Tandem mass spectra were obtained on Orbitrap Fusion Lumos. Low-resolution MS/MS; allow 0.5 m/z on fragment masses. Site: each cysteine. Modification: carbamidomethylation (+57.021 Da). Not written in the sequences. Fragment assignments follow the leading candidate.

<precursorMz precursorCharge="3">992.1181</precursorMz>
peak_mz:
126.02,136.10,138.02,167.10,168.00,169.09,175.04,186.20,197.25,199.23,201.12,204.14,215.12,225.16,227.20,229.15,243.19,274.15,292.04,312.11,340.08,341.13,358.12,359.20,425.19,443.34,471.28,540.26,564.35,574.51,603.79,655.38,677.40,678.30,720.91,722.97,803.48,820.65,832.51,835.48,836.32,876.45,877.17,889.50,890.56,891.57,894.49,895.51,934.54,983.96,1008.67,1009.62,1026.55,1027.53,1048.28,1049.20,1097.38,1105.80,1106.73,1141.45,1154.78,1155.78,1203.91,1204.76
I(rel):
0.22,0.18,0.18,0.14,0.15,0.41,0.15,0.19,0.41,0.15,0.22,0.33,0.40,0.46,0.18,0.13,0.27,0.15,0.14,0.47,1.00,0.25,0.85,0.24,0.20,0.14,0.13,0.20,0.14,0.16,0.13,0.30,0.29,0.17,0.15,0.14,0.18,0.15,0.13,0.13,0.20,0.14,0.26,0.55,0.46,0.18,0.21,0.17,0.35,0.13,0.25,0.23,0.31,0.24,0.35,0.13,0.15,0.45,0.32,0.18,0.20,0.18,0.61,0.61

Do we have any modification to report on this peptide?
Affirmative: phosphorylation on S12.

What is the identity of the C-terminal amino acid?
Arginine, symbol R.

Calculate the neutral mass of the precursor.
2973.332 Da, calculated as (m/z − 1.00728) × 3.

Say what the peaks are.
358.12 = b3, 1203.91 = y20++, 889.50 = y7, 225.16 = b2-H2O, 1105.80 = y19-H3PO4++, 215.12 = a2, 1048.28 = y18-H3PO4++, 1026.55 = y8, 677.40 = y5, 243.19 = b2, 359.20 = b3 13C, 1027.53 = y8 13C, 1154.78 = y19++, 803.48 = b14++, 1141.45 = y9, 720.91 = y12++, 175.04 = y1, 564.35 = y4, 876.45 = y15-H3PO4++, 835.48 = y21+++, 471.28 = b4

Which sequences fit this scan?
ELDLPVDLDDIS(ph)EADLDHPDLFQNR (confidence 99%)

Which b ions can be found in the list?
b2, b3, b4 and b14.

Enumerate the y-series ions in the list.
y1, y4, y5, y7, y8, y9, y12, y19, y20 and y21.

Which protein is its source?
Secretogranin-2 (SCG2, P13521), residues 384 to 408.